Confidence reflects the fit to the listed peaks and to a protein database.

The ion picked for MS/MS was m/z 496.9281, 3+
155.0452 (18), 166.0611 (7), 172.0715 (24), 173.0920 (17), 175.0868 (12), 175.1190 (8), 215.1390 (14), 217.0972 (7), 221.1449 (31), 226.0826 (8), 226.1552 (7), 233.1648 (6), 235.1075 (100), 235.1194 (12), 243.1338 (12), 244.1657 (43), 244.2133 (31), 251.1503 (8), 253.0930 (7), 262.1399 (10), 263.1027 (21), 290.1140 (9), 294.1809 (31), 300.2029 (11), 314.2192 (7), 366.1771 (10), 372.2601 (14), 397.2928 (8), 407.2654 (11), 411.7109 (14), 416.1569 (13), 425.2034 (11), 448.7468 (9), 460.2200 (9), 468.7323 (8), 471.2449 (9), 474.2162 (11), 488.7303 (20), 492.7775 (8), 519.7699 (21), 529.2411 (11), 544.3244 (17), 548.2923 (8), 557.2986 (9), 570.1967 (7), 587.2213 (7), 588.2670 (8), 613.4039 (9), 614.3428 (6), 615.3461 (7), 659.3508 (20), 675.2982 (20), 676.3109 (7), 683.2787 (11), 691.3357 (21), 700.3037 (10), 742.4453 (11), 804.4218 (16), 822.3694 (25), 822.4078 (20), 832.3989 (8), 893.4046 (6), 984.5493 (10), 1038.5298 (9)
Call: DFIENQEQIKPK
Confidence: 99%
PTMs: none; Monoisotopic mass: 1487.7620 Da; Precursor mass error: +0.3 ppm; Bond coverage: 7 of 11; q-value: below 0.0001; From protein: 26S protease regulatory subunit, putative (EHI_180350, C4M285); Location: 47-58; Taxon: Entamoeba histolytica; Order taken from the database: D1-F2, N5-Q6, Q8-I9, P11-K12
What each peak is:
226.1552: y2-H2O+
235.1075: a2+
244.1657: y2+
263.1027: b2+
372.2601: y3+
492.7775: y8++
548.2923: y9-H2O++
557.2986: y9++
613.4039: y5+
742.4453: y6+
984.5493: y8+
Probably co-isolated: TAFSYYDK (2+, m/z 497.73): b2+ 173.0920, y2+ 262.1399, y3+ 425.2034, y4+ 588.2670, y5+ 675.2982, y6+ 822.3694, y7+ 893.4046

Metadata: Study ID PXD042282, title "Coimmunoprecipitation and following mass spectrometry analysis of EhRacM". This one is from Entamoeba histolytica HM-1:IMSS. The sample: strain: HM-1:IMSS; material: trophozoites; genotype: HA-EhRacM overexpression; treatment: DSP crosslinking; medium: BIS medium; extract: anti-HA co-immunoprecipitation eluate. The digestion used trypsin. MS/MS acquired on Orbitrap Fusion Lumos.